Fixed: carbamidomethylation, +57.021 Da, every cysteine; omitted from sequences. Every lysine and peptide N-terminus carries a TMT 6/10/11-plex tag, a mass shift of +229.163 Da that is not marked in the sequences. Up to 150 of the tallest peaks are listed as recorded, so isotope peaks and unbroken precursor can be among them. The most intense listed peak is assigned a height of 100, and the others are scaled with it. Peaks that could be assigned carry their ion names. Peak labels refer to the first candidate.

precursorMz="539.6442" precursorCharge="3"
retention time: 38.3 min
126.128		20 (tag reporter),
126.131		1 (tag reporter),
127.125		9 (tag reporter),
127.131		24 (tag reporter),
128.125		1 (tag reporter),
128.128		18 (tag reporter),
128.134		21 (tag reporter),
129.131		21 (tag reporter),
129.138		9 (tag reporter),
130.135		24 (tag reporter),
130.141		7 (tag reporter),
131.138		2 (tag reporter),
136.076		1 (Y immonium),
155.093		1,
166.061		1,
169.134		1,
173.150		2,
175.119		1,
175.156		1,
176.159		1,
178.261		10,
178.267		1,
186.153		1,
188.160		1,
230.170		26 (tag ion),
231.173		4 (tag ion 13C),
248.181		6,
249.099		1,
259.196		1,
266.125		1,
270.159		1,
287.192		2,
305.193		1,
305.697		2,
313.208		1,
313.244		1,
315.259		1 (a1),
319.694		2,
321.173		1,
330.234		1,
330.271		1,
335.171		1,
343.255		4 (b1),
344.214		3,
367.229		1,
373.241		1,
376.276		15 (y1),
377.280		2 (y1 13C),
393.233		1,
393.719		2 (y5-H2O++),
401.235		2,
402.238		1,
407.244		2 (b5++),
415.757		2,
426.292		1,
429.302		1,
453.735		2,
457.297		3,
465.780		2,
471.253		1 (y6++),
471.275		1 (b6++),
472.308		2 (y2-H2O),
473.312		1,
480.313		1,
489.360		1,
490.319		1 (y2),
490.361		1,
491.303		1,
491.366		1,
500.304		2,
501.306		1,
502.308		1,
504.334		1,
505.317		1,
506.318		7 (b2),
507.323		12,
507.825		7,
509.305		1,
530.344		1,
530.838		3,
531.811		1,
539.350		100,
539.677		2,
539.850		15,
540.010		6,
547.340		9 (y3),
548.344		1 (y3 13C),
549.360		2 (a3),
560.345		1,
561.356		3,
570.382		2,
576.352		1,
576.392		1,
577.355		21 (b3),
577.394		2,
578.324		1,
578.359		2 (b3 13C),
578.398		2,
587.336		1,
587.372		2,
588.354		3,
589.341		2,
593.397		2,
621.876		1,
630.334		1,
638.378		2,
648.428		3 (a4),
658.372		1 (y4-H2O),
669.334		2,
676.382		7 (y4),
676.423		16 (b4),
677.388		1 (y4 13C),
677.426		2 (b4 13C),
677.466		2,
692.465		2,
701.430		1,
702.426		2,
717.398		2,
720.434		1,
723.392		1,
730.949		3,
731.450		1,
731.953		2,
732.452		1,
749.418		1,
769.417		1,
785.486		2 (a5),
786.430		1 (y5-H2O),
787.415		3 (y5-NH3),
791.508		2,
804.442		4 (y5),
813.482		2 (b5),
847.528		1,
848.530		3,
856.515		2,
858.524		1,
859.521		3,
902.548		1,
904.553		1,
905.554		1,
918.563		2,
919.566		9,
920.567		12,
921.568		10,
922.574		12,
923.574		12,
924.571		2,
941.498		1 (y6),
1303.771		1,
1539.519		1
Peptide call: LYAVHQEGNK
Reliability: high
Other candidates: none in contention
Modified residues: only the fixed ones | Molecular formula: C67[13C]8H119N17[15N]2O20 | Monoisotopic mass: 1615.9088 Da | Precursor error: +1.2 ppm | Matched intensity: 47% | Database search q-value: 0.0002 | Neutral mass: 1615.911 Da

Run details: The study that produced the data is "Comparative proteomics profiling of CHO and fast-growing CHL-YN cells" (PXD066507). Taxonomy: Cricetulus griseus. The peptides come from proteins digested with trypsin. Instrument: Orbitrap Fusion Lumos; fragmentation: HCD.